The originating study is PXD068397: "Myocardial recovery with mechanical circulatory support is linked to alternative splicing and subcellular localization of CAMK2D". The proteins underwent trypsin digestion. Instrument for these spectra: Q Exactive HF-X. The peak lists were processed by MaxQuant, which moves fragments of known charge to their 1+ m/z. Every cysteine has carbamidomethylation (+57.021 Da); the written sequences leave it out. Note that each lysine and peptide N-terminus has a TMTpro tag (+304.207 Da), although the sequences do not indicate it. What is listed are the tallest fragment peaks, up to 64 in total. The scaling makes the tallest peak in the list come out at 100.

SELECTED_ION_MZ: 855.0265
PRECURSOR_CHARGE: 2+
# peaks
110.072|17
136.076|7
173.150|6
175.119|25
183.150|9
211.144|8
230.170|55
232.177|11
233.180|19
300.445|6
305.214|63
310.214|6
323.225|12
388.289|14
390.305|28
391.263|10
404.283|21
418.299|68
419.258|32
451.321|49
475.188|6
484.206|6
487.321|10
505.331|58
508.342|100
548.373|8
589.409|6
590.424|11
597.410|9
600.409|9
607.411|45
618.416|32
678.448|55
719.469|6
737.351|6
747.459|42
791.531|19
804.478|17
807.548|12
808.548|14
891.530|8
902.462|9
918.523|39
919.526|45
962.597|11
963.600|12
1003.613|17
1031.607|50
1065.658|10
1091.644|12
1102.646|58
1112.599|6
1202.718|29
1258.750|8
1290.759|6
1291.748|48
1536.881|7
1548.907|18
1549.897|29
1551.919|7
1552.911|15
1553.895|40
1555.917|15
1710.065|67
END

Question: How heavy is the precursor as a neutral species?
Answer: Neutral mass: 1708.038 Da; formula: (m/z − 1.00728) × 2.

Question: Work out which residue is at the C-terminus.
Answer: It is lysine (K).

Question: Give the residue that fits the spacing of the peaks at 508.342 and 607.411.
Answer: Peak-to-peak difference 99.069; matches valine (V), residue mass 99.068.

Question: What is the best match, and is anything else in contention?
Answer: LSIEGNIAVGK
Conf.: 99%

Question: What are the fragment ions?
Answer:
305.214  tag ion
390.305  a1
418.299  b1
451.321  y1
487.321  b2-H2O
505.331  b2
508.342  y2
590.424  a3
600.409  b3-H2O
607.411  y3
618.416  b3
678.448  y4
747.459  b4
791.531  y5
804.478  b5
918.523  b6
919.526  b6 13C
962.597  y7
963.600  y7 13C
1003.613  a7
1031.607  b7
1091.644  y8
1102.646  b8
1291.748  y10

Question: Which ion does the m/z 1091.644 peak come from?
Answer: The peak at m/z 1091.644 is the ion y8, which here means the last 8 residues (EGNIAVGK), charge 1+.

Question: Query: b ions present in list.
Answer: b1, b2, b3, b4, b5, b6, b7 and b8.

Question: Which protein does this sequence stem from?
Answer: Deoxyguanosine kinase, mitochondrial (DGUOK, Q16854), residues 41 to 51.

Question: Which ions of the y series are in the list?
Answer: y1, y2, y3, y4, y5, y7, y8 and y10.